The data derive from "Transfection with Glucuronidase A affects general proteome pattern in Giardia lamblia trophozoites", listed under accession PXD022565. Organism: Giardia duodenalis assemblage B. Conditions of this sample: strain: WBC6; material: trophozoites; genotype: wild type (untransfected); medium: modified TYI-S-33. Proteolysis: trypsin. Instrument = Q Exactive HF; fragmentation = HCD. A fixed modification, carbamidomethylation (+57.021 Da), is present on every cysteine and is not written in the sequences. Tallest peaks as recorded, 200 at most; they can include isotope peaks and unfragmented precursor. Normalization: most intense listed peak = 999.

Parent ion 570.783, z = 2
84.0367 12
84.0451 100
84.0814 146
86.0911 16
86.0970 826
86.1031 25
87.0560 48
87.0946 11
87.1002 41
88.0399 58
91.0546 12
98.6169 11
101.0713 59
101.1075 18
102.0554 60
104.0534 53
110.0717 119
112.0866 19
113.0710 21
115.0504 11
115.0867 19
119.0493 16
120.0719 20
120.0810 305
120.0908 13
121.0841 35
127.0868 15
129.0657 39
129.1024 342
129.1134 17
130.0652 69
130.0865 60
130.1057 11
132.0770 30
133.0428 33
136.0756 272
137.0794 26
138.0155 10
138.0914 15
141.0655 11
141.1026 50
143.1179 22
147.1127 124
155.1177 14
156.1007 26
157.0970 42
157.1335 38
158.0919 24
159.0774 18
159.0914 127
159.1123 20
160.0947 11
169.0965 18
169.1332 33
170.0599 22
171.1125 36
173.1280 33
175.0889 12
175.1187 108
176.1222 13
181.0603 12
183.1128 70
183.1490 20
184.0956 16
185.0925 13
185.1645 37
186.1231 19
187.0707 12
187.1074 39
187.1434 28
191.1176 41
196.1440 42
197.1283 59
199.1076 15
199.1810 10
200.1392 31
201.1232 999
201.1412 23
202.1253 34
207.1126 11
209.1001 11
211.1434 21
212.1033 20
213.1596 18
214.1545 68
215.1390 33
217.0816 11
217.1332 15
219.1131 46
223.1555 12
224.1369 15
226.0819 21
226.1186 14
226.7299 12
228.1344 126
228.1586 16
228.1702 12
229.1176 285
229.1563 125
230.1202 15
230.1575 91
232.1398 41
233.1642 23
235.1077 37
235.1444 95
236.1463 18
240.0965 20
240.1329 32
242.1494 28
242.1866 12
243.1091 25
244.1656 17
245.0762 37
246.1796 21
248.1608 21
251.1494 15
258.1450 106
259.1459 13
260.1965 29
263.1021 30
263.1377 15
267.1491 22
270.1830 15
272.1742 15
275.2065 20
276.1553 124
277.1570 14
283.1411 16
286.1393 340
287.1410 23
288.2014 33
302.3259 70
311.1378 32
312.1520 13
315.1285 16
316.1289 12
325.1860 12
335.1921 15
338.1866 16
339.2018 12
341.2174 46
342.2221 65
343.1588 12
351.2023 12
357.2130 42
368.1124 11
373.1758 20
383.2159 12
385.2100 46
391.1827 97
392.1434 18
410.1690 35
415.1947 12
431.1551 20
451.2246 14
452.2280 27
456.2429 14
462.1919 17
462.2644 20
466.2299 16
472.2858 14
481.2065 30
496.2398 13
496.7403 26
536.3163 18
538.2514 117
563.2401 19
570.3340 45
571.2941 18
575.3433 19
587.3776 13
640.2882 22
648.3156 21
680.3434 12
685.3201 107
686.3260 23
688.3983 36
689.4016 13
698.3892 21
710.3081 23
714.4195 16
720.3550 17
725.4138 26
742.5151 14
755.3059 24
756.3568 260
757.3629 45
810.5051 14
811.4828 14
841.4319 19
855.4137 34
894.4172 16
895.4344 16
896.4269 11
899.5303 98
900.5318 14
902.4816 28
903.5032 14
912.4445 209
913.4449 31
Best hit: DLGVAFFDEK - almost certain
Mods: none
Formula: C53H77N11O17
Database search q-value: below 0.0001
From protein: Heat repeat family protein / Ser/Thr phosphatase 2A/ 65kDa reg sub A (QR46_4355, A0A132NNK2)
Position in protein: 502-511
Residues the ladder does not order: D1-L2
Assigned peaks: [(201.1232, "a2"), (86.0970, "Imm-L/I"), (129.1024, "y1-H2O"), (286.1393, "b3"), (120.0810, "Imm-F"), (229.1176, "b2"), (756.3568, "y6"), (912.4445, "y8"), (84.0814, "Imm-K-NH3"), (228.1344, "int GVA"), (276.1553, "y2"), (147.1127, "y1"), (538.2514, "y4"), (685.3201, "y5"), (258.1450, "a3"), (84.0451, "Imm-E-H2O"), (391.1827, "y3"), (102.0554, "Imm-E"), (130.0865, "y1-NH3"), (88.0399, "a1"), (385.2100, "b4"), (341.2174, "int LGVA"), (219.1131, "int AF"), (757.3629, "y6+i"), (157.0970, "int GV"), (357.2130, "a4"), (191.1176, "int AF-CO"), (235.1077, "int FD-CO"), (245.0762, "int DE"), (171.1125, "int LG"), (121.0841, "Imm-F+i"), (410.1690, "int FFD"), (202.1253, "a2+i"), (913.4449, "y8+i"), (481.2065, "int AFFD"), (263.1021, "int FD"), (287.1410, "b3+i"), (686.3260, "y5+i"), (143.1179, "int LG-CO"), (373.1758, "y3-H2O"), (392.1434, "int FDE"), (101.1075, "Imm-K"), (270.1830, "int LGV"), (230.1202, "b2+i"), (277.1570, "y2+i"), (456.2429, "b5"), (259.1459, "a3+i"), (343.1588, "y5^2"), (217.0816, "int DE-CO")]